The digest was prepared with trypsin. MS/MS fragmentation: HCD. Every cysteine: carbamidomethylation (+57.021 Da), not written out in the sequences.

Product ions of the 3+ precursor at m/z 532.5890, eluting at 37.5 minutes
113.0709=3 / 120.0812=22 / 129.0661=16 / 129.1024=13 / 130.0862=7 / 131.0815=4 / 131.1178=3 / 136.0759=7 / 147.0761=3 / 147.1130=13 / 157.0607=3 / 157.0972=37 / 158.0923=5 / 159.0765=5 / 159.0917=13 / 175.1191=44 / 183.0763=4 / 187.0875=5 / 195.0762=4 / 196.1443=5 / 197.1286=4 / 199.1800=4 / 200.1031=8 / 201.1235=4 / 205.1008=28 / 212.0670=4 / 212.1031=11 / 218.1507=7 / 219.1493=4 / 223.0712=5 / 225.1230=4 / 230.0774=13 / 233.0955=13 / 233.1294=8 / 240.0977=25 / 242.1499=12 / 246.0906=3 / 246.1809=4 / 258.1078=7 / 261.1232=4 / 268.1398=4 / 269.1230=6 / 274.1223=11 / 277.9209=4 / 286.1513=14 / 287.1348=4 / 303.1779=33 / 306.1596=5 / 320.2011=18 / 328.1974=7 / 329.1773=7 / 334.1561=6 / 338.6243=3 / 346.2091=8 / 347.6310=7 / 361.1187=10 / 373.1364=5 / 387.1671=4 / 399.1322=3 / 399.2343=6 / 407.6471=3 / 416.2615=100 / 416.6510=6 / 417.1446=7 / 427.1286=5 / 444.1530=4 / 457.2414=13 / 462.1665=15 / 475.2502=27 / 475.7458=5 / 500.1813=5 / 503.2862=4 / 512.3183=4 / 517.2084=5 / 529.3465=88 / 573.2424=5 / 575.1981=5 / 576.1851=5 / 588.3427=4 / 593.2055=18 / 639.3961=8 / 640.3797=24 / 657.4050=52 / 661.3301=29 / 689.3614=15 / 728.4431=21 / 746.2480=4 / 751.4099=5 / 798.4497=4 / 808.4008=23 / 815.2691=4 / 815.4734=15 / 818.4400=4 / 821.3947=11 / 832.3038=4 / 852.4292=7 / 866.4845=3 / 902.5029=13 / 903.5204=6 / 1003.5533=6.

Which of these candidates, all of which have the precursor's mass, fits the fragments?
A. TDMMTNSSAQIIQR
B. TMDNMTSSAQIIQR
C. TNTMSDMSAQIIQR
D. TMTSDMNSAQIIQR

It's B: TMDNMTSSAQIIQR. Matched b and y ions: 8 for A, 12 for B, 7 for C and 8 for D.

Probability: 99%
Interpreted peaks:
y3: 416.2615
y4: 529.3465
y5: 657.4050
y1: 175.1191
y2: 303.1779
a2: 205.1008
y5-NH3: 640.3797
y6: 728.4431
b5: 593.2055
b4: 462.1665
y7: 815.4734
y2-NH3: 286.1513
internal DN: 230.0774
b2: 233.0955
y8: 902.5029
internal QI: 242.1499
internal MDN: 361.1187
internal AQ: 200.1031
y9: 1003.5533
y3-NH3: 399.2343
internal SAQ-H2O: 269.1230
b5-NH3: 576.1851
internal SA: 159.0765
b5-H2O: 575.1981
y1-NH3: 158.0923
b4-H2O: 444.1530
internal SA-CO: 131.0815
internal SAQ: 287.1348
y7-NH3: 798.4497
y4-NH3: 512.3183
internal NM: 246.0906
Likely also present: GGPYWQEVK, charge 2, m/z 532.26; its peaks: y1 147.1130, b3 212.1031, y2 246.1809, y4 503.2862, y5 689.3614, y6 852.4292